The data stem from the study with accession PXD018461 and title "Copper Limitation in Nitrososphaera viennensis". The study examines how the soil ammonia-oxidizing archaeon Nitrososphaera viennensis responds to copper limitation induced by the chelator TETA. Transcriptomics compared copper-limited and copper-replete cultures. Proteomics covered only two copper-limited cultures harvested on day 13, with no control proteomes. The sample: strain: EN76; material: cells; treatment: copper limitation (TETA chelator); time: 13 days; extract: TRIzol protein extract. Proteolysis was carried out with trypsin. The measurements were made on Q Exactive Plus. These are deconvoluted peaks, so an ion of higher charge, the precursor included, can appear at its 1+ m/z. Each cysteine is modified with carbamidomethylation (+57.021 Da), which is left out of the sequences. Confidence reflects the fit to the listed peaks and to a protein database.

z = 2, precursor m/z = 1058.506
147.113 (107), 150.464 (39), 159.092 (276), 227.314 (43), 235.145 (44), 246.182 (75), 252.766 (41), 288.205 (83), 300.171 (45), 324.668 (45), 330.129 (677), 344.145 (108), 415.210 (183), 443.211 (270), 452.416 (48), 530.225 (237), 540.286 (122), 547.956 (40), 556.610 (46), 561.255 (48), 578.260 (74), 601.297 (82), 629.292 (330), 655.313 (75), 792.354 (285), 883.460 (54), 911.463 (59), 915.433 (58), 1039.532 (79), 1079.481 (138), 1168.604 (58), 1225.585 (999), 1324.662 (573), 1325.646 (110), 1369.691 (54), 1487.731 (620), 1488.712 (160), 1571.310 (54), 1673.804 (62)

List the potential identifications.
VDDLWYVGEGAKQDMYVK
ID confidence: near certain

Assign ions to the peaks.
147.113 is y1 | 246.182 is y2 | 540.286 is y4 | 655.313 is y5 | 911.463 is y7 | 1039.532 is y9 | 1225.585 is y11 | 1324.662 is y12 | 1487.731 is y13 | 1673.804 is y14 | 330.129 is b3 | 443.211 is b4 | 629.292 is b5 | 792.354 is b6 | 601.297 is a5 | 300.171 is int LW | 344.145 is int DDL | 530.225 is int DDLW | 578.260 is int DLWY | 159.092 is Imm-W

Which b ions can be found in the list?
b3, b4, b5 and b6.

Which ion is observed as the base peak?
The peak at m/z 1225.585 is y11: the last 11 residues (GEGAKQDMYVK), charge 1+.

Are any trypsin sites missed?
No cut occurred after K12, so the count is 1.

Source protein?
Uncharacterized protein (NVIE_027290, A0A060HPE4), residues 125 to 142.